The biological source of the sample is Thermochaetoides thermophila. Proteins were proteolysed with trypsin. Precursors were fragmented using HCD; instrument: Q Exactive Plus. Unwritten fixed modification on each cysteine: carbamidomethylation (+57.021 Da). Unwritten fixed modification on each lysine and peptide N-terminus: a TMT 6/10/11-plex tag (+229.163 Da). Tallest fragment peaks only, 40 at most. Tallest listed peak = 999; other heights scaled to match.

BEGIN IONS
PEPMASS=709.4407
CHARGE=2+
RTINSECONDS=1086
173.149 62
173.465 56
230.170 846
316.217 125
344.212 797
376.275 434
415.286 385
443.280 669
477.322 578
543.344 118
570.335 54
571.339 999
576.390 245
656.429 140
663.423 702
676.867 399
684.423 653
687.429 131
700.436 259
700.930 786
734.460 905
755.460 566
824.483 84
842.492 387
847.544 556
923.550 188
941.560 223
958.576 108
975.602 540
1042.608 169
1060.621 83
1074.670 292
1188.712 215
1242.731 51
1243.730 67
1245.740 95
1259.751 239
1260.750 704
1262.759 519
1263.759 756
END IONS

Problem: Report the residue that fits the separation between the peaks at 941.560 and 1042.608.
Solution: The distance between the peaks is 101.048, which fits the residue mass of threonine (T), 101.048.

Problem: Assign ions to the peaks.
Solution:
m/z 376.275: y1 +K
m/z 477.322: y2 +T
m/z 576.390: y3 +V
m/z 663.423: y4 +S
m/z 734.460: y5 +A
m/z 847.544: y6 +L
m/z 975.602: y7 +Q
m/z 1074.670: y8 +V
m/z 344.212: b1 +N
m/z 443.280: b2 +V
m/z 571.339: b3 +Q
m/z 684.423: b4 +L
m/z 755.460: b5 +A
m/z 842.492: b6 +S
m/z 941.560: b7 +V
m/z 1042.608: b8 +T
m/z 958.576: y7-NH3
m/z 824.483: b6-H2O
m/z 923.550: b7-H2O
m/z 316.217: a1
m/z 415.286: a2
m/z 543.344: a3
m/z 656.429: a4
m/z 700.436: precursor-H2O++
m/z 700.930: precursor-NH3++
m/z 230.170: whole tag

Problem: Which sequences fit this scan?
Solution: NVQLASVTK
Confidence: almost certain
Next best: none

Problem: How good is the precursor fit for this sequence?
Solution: The m/z calculates to 709.4426, so the error is -2.7 ppm.

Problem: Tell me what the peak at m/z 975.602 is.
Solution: mz=975.602; ion=y7; description=the last 7 residues (QLASVTK), charge 1+

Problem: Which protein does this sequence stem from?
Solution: Proteasome alpha-type subunits domain-containing protein (CTHT_0029600, G0S8E5, Chaetomium thermophilum), residues 231 to 239.

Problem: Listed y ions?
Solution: y1, y2, y3, y4, y5, y6, y7 and y8.